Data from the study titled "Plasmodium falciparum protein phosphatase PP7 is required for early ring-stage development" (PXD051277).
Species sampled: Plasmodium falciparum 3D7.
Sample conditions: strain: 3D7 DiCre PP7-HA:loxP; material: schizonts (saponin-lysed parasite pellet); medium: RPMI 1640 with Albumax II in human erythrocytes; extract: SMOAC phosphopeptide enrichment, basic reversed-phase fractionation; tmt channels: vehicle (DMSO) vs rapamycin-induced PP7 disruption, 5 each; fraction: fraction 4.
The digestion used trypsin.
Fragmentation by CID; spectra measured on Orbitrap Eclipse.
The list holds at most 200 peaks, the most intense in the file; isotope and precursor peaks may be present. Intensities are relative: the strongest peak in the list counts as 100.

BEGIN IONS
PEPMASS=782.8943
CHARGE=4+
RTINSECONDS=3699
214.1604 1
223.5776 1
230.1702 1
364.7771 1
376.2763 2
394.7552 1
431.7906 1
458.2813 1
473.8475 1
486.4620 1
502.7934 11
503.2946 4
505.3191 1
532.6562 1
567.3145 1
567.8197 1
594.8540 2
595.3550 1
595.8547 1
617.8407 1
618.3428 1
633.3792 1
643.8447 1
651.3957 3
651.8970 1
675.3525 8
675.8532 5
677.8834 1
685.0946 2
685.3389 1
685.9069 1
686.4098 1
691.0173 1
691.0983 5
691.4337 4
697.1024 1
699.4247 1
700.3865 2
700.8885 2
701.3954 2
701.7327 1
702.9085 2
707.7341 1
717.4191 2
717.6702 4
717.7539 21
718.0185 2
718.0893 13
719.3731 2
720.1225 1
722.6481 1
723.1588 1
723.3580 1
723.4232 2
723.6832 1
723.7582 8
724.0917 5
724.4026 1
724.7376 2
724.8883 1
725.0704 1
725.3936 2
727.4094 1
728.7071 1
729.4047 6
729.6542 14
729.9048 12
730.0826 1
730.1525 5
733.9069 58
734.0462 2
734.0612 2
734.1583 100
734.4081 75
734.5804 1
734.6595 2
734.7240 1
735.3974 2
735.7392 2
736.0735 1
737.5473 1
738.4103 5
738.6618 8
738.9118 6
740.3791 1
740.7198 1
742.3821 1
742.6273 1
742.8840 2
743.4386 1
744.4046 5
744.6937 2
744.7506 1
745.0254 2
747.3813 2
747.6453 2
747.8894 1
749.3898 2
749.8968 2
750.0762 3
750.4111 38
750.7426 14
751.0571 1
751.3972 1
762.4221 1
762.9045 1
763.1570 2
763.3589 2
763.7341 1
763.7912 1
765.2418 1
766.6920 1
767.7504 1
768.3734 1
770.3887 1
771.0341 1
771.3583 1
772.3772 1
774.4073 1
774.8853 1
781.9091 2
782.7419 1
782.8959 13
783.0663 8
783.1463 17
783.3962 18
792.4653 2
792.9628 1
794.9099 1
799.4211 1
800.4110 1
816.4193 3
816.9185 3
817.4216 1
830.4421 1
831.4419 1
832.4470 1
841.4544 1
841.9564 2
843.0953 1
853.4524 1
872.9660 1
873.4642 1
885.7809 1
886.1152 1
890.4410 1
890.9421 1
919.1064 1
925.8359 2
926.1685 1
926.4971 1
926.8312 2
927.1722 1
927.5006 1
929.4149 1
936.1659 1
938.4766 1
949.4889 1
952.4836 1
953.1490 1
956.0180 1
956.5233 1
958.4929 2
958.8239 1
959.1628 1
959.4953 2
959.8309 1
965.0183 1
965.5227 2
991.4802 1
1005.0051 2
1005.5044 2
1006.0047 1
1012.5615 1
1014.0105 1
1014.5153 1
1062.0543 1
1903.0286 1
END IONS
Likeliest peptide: [+229.1629]-SNK[+229.1629]TDETDVNS[+79.9663]LK[+229.1629]S[+79.9663]EQEK[+229.1629]
Confidence in the match: strong
Also possible: -
Elemental formula: C114[13C]16H220N28[15N]4O51P2; Precursor error: -0.6 ppm; Share of listed intensity explained: 19%; Taxon: Plasmodium falciparum; Precursor neutral mass: 3127.548 Da
Peaks accounted for:
* 783.40 = parent^4 iso2
* 783.15 = parent^4 iso1
* 782.90 = parent^4
* 502.79 = b5^2
* 675.35 = b8^2
* 744.40 = y4-18
* 675.85 = b8^2 iso1
* 503.29 = b5^2 iso1
* 816.42 = b11-98^2
* 816.92 = b11-98^2 iso1
* 651.40 = y7-98^2
* 701.40 = y7^2 iso2
* 376.28 = y1
* 841.96 = y10-98^2 iso1
* 700.89 = y7^2 iso1
* 734.06 = b13^3
* 594.85 = y6-98^2
* 700.39 = y7^2
* 725.39 = b9^2 iso1
* 831.44 = y5-98
* 567.31 = b6^2
* 841.45 = y10-98^2
* 633.38 = y3
* 724.89 = b9^2
* 762.42 = y4
* 651.90 = y7-98^2 iso1
* 505.32 = y2
* 1014.52 = y13-98^2 iso1
* 643.84 = y6^2
* 872.97 = b12-98^2
* 890.94 = y10^2 iso1
* 617.84 = b7^2
* 890.44 = y10^2
* 873.46 = b12-98^2 iso1
* 817.42 = b11-98^2 iso2
* 929.41 = y5
* 230.17 = cleaved tag
* 949.49 = y12-98^2
* 1014.01 = y13-98^2
* 832.45 = y5-98 iso1
* 774.89 = y8-18^2
* 618.34 = b7^2 iso1
* 394.76 = b3^2
* 595.85 = y6-98^2 iso2
* 595.36 = y6-98^2 iso1
* 567.82 = b6^2 iso1